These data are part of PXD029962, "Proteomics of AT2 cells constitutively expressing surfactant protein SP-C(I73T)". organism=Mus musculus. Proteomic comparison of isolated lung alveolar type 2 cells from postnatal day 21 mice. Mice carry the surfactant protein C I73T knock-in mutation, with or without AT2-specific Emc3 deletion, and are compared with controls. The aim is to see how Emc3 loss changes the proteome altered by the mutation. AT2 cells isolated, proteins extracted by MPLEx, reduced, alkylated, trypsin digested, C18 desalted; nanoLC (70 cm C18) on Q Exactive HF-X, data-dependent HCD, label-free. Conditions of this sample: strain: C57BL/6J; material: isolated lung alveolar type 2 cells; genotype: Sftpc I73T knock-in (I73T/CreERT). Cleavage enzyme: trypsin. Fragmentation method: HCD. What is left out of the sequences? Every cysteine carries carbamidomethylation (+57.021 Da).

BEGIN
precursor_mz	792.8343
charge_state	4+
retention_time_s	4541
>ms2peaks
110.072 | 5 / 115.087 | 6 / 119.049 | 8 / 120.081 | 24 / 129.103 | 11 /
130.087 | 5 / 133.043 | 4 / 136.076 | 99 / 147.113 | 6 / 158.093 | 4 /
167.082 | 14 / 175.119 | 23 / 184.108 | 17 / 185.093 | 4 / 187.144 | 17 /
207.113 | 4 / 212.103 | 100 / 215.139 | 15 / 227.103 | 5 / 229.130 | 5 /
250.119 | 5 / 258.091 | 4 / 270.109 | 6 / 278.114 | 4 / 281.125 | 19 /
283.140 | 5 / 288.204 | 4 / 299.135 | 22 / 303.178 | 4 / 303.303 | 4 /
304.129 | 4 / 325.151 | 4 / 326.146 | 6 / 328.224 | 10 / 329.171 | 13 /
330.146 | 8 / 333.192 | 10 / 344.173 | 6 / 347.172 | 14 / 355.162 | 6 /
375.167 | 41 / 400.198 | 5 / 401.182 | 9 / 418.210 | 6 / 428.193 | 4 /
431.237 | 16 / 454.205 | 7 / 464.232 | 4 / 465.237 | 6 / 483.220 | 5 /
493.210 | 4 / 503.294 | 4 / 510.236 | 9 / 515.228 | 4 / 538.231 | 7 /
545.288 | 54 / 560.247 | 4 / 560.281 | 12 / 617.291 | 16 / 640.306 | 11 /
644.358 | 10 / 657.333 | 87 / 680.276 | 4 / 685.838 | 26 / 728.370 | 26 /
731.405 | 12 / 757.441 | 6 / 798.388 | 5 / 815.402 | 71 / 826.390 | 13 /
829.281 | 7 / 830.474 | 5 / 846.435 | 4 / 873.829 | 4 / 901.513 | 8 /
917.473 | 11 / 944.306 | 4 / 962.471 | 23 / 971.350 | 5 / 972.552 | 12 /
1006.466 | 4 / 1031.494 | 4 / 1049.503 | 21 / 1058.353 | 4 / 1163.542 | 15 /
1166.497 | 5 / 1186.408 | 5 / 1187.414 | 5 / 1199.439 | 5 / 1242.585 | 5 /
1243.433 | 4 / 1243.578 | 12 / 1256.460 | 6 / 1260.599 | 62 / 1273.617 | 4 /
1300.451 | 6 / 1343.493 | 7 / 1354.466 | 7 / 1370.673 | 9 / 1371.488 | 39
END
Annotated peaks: 175.12 = y1 | 303.18 = y2 | 431.24 = y3 | 560.28 = y4 | 657.33 = y5 | 329.17 = y5++ | 728.37 = y6 | 815.40 = y7 | 962.47 = y8 | 1049.50 = y9 | 1163.54 = y10 | 1260.60 = y11 | 270.11 = b3 | 829.28 = b7 | 944.31 = b8 | 1058.35 = b9 | 1186.41 = b10 | 1243.43 = b11 | 1300.45 = b12 | 1371.49 = b13 | 158.09 = y1-NH3 | 640.31 = y5-NH3 | 1031.49 = y9-H2O | 1242.59 = y11-H2O | 1243.58 = y11-NH3 | 1354.47 = b13-NH3 | 1343.49 = a13 | 184.11 = int PN-CO | 212.10 = int PN | 227.10 = int PE | 250.12 = int NY-CO | 278.11 = int NY | 281.13 = int PNS-H2O | 283.14 = int APN | 299.14 = int PNS | 355.16 = int PEQ | 375.17 = int PNY | 483.22 = int PEQQ | 538.23 = int PNYY | 110.07 = H immonium | 120.08 = F immonium | 133.04 = C(cam) immonium | 136.08 = Y immonium | 1187.41 = b10 13C
Candidate peptides:
* DGPMCMHDNQGGAPNYYPNSFSAPEQQR | 99%
PTMs: only the fixed ones
Precursor mass error: +5.1 ppm
Share of listed intensity explained: 65%
Backbone bonds with an ion: 19 of 27
Source protein: Catalase (Cat, P24270)
Residues: 389-416
Organism: Mus musculus
Observed mass: 3167.308 Da
Stretches of unproven order: D1-P3, M4-H7, P14-Y17